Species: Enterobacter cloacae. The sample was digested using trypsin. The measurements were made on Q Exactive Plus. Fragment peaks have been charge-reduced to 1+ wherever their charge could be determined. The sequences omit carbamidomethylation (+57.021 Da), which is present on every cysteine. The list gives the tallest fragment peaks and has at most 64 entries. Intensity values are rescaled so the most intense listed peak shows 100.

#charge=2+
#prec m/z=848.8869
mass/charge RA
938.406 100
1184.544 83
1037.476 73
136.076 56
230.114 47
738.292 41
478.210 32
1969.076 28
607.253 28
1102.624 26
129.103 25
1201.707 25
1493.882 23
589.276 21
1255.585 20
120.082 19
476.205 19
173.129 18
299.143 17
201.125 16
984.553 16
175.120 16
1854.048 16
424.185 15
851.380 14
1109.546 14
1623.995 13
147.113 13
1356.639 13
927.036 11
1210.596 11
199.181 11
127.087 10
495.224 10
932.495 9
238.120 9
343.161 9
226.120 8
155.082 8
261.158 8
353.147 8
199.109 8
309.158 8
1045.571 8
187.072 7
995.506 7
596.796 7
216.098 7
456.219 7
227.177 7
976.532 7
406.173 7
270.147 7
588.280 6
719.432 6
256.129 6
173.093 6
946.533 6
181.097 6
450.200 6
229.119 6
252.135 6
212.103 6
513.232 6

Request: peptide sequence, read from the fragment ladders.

The precursor appears at m/z 848.8869 with charge 2+; its neutral mass is 1695.759 Da.

In the y series, reading runs from the C-terminus and begins at water plus a proton (19.018):
y1 147.113: +128.095 = K
y2 261.158: +114.045 = N
y4 478.210: +217.052 = a gap (could be C(+57.02) + G, in either order)
y5 607.253: +129.043 = E
y6 738.292: +131.039 = M
y7 851.380: +113.088 = L/I
y8 938.406: +87.026 = S
y9 1037.476: +99.070 = V
y10 1184.544: +147.068 = F
y11 1255.585: +71.041 = A
y12 1356.639: +101.054 = T
Last y -> MH+ (whole peptide): 340.13 = residues left unassigned

The b ladder begins at 1.007 (a proton) and is read from the N-terminus:
b? 187.072: +186.065 = a gap (could be W, or A + D, or E + G, in either order)
b? 513.232: +326.160 = residues left unassigned

Across the two ladders, b 187.072 to the complement of y 1356.639: 154.06 = a gap (could be G + P, in either order)

Putting the steps together: {186.065}{154.06}TAFVSLME{217.052}NK. This is not a full sequence. L is written for L/I.

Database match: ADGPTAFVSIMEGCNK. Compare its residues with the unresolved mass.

AD accounts for the 186.065 gap (calc. 186.064).
GP accounts for the 154.06 gap (calc. 154.074).
GC(cam) accounts for the 217.052 gap (calc. 217.052).
Its calculated mass is 1695.760 Da, and the precursor gives 1695.759.

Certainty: 99%
Peak labels:
imm(F): 120.082
int(GP-CO): 127.087
y1-H2O: 129.103
y1: 147.113
int(GP): 155.082
int(TA): 173.093
int(SI-CO): 173.129
int(PT-H2O): 181.097
b2: 187.072
int(PT): 199.109
int(SI): 201.125
a3: 216.098
int(GPT-H2O): 238.120
int(PTA-H2O): 252.135
int(GPT): 256.129
y2: 261.158
int(PTA): 270.147
b5-H2O: 424.185
y4: 478.210
b6-H2O: 495.224
b6: 513.232
y5: 607.253
y6: 738.292
y7: 851.380
y8: 938.406
y9: 1037.476
y10: 1184.544
y11: 1255.585
y12: 1356.639